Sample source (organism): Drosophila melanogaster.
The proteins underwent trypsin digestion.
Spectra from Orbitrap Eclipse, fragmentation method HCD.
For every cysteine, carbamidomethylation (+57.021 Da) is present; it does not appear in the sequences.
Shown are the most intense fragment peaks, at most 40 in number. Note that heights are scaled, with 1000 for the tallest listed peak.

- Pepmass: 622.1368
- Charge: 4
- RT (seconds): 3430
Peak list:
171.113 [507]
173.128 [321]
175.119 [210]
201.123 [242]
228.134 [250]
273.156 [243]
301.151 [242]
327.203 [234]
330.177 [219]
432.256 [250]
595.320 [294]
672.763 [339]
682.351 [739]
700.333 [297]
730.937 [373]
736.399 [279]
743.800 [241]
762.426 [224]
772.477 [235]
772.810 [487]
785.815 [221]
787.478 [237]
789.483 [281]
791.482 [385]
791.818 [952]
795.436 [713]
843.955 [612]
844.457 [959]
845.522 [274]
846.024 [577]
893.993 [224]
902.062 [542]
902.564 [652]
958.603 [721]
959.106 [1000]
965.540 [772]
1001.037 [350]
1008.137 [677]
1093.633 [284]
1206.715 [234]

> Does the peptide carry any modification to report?
No.

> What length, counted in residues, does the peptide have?
It contains 24 residues.

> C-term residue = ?
R = arginine.

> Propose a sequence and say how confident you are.
LGSGGVVLLLNKKLKGIISYGSIR
Match confidence: 0.99

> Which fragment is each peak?
b2 at 171.11, int IS-CO at 173.13, y1 at 175.12, int IS at 201.12, int LN at 228.13, int SGGV at 301.15, y4 at 432.26, y5 at 595.32, y6 at 682.35, y22+++ at 772.48, y22+++ isotope at 772.81, y23+++ at 791.48, y23+++ isotope at 791.82, y7 at 795.44, y15++ at 845.52, y16++ at 902.06, y16++ isotope at 902.56, y17++ at 958.60, y17++ isotope at 959.11, y9 at 965.54, y18++ at 1008.14, y10 at 1093.63, y11 at 1206.72

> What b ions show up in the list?
b2.

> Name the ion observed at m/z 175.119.
The ion at m/z 175.119 is y1, corresponding to the last residue (R), charge 1+.